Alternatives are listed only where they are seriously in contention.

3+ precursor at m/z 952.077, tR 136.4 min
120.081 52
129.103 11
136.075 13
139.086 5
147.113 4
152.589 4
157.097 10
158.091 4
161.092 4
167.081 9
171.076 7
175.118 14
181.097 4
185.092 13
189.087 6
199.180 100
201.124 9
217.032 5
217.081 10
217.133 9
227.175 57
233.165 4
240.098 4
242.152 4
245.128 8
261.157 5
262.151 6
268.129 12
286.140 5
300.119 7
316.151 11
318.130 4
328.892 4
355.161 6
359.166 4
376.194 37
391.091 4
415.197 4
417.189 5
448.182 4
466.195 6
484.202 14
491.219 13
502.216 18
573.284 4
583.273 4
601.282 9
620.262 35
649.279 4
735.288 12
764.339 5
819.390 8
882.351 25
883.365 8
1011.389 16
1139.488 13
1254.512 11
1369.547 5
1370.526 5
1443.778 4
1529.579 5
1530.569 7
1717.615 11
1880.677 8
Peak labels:
y1 +R 175.118
y2 +S 262.151
y3 +N 376.194
y4 +D 491.219
y5 +E 620.262
y6 +D 735.288
y7 +F 882.351
y8 +E 1011.389
y9 +K 1139.488
y10 +D 1254.512
y11 +D 1369.547
y12 +C[+57.0215] 1529.579
y14 +GM 1717.615
y15 +Y 1880.677
b2 +II 227.175
y1-NH3 158.091
y2-NH3 245.128
y3-NH3 359.166
a2 199.180
int(PS-CO) 157.097
int(ST-CO) 161.092
int(PS-H2O) 167.081
int(ST-H2O) 171.076
int(PS) 185.092
int(ST) 189.087
int(SE) 217.081
int(IF-CO) 233.165
int(IF) 261.157
int(PST-H2O) 268.129
int(PST) 286.140
int(TSE-H2O) 300.119
int(SEV) 316.151
int(TSE) 318.130
int(C[+57.0215]DD) 391.091
int(PSTSE) 502.216
int(PSTSEV) 601.282
immonium F 120.081
immonium Y 136.075
y12 isotope 1530.569
Candidates: {"IIFPSTSEVYGMC[+57.0215]DDKEFDEDNSR": 0.99}
Modifications: carbamidomethylation on C13 | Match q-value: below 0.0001 | Protein's organism: Proteus mirabilis | Measured neutral mass: 2853.209 Da | Stretches of unproven order: F3-V9, G11-M12

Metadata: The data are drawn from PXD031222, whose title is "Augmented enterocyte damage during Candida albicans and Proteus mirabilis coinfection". The study's record names Candida albicans and Proteus mirabilis HI4320. Sample conditions: strain: HI4320; medium: KBM cell culture medium; treatment: none (unconditioned medium); time: 5 h. Cleavage enzyme: trypsin. Acquisition instrument: Q Exactive HF.